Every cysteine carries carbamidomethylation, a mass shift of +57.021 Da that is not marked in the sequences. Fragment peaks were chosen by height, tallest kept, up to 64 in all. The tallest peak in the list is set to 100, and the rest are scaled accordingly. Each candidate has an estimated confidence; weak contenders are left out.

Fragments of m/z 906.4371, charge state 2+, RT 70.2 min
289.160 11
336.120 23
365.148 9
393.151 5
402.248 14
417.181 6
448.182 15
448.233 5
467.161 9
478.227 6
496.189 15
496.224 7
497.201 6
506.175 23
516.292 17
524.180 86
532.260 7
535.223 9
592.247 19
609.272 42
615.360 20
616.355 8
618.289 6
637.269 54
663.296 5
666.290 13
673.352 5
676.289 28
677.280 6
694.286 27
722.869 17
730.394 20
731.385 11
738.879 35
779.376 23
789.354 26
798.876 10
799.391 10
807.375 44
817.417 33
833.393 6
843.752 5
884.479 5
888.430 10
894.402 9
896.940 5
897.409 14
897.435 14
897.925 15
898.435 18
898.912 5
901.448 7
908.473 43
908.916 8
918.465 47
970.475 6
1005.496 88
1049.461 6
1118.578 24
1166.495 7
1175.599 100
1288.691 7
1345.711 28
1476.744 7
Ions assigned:
| m/z | ion |
|---|---|
| 1175.60 | y11 |
| 1005.50 | y9 |
| 524.18 | b5 |
| 637.27 | b6 |
| 918.47 | y8 |
| 807.38 | b8 |
| 609.27 | a6 |
| 738.88 | y14^2 |
| 817.42 | y7 |
| 1345.71 | y13 |
| 676.29 | b7-H2O |
| 694.29 | b7 |
| 789.35 | b8-H2O |
| 1118.58 | y10 |
| 506.18 | b5-H2O |
| 779.38 | a8 |
| 336.12 | b3 |
| 615.36 | y5 |
| 730.39 | y6 |
| 516.29 | y4 |
| 897.93 | prec-NH3^2 |
| 496.19 | a5 |
| 402.25 | y3 |
| 897.44 | prec-H2O^2 |
| 666.29 | a7 |
| 289.16 | y2 |
| 467.16 | b4 |
| 894.40 | b9 |
| 901.45 | y8-NH3 |
| 1288.69 | y12 |
| 1476.74 | y14 |
| 673.35 | y13^2 |
Candidate: DGYMGIGLSTSDVNLNR (secure, 99%)
PTMs: none | Molecular formula: C75H122N22O28S | Calculated mass: 1810.8520 Da | Intensity explained: 75% | Order taken from the database: D1-Y3, N16-R17

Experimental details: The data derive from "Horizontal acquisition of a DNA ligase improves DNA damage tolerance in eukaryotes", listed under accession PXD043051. Taxon: Adineta vaga. The peptides come from proteins digested with trypsin. The spectra were recorded on timsTOF Pro.